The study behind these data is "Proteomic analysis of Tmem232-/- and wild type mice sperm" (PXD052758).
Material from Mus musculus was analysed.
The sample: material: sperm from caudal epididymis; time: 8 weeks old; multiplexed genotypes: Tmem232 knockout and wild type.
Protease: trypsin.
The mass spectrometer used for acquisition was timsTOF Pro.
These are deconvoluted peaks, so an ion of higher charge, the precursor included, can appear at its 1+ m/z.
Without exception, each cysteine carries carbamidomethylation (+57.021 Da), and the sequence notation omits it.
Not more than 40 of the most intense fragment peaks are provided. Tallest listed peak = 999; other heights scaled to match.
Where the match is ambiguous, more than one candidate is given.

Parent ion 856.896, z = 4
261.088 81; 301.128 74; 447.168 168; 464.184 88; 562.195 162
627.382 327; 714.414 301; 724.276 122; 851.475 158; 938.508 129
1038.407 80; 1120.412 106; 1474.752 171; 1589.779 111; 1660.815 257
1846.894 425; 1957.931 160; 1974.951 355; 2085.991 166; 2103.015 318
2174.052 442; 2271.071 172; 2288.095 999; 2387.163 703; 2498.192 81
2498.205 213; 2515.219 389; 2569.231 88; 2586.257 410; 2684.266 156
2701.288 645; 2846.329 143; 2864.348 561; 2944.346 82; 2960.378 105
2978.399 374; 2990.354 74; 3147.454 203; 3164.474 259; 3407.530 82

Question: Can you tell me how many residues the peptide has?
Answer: It has 28 residues.

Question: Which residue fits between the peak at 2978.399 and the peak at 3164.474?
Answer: The separation is 186.075, consistent with tryptophan (W) at residue mass 186.079.

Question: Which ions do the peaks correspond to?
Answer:
y5	627.382
y6	714.414
y7	851.475
y8	938.508
y12	1474.752
y13	1589.779
y14	1660.815
y15	1846.894
y16	1974.951
y17	2103.015
y18	2174.052
y19	2288.095
y20	2387.163
y21	2515.219
y22	2586.257
y23	2701.288
y24	2864.348
y25	2978.399
y26	3164.474
b2	261.088
b3	447.168
b5	724.276
b8	1038.407
y16-17	1957.931
y17-17	2085.991
y19-17	2271.071
y21-17	2498.192
y22-17	2569.231
y23-17	2684.266
y24-18	2846.329
y25-18	2960.378
y26-17	3147.454
internal-WN	301.128

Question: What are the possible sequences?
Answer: MEWNYDAQVNAQQWADKCTFSHSPIELR, near certain